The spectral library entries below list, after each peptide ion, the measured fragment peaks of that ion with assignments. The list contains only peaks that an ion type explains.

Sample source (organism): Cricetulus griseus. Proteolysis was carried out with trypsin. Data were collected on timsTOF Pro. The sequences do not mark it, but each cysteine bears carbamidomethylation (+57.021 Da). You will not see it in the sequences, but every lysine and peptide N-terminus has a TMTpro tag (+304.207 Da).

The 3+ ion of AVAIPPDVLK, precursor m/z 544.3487
* 310.138	10 PPD internal
* 376.251	31 b1
* 451.318	23 y1
* 475.318	58 b2
* 518.365	14 a3
* 546.352	100 b3
* 659.439	25 b4
* 663.471	11 y3
* 778.497	18 y4
* 875.550	8 y5
Estimated confidence: high, 99%

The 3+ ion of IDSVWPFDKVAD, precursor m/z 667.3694
* 159.093	100 immonium W
* 305.214	5 whole tag
* 418.297	6 b1
* 533.326	10 b2
* 592.361	4 a3
* 620.356	43 b3
* 691.425	23 a4
* 701.407	10 b4-H2O
* 718.437	5 y4-H2O
* 719.423	36 b4
* 736.450	4 y4
* 792.459	14 PFDK internal
* 851.479	4 y5
* 877.507	6 a5
* 905.501	5 b5
Estimated confidence: high, 99%

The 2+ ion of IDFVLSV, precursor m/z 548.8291
* 118.088	11 y1
* 120.082	52 immonium F
* 187.108	3 y2-H2O
* 205.119	6 y2
* 390.303	4 a1
* 418.300	9 b1
* 533.324	100 b2
* 652.397	34 a3
* 680.390	85 b3
* 751.463	7 a4
* 779.460	24 b4
Estimated confidence: high, 99%

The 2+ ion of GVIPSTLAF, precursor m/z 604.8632
* 120.082	41 immonium F
* 166.088	23 y1
* 362.239	6 b1
* 433.308	13 a2
* 461.303	41 b2
* 546.395	11 a3
* 574.387	100 b3
* 635.352	4 y6
* 740.461	15 b5-H2O
* 758.470	19 b5
* 841.509	22 b6-H2O
* 859.522	19 b6
Estimated confidence: high, 99%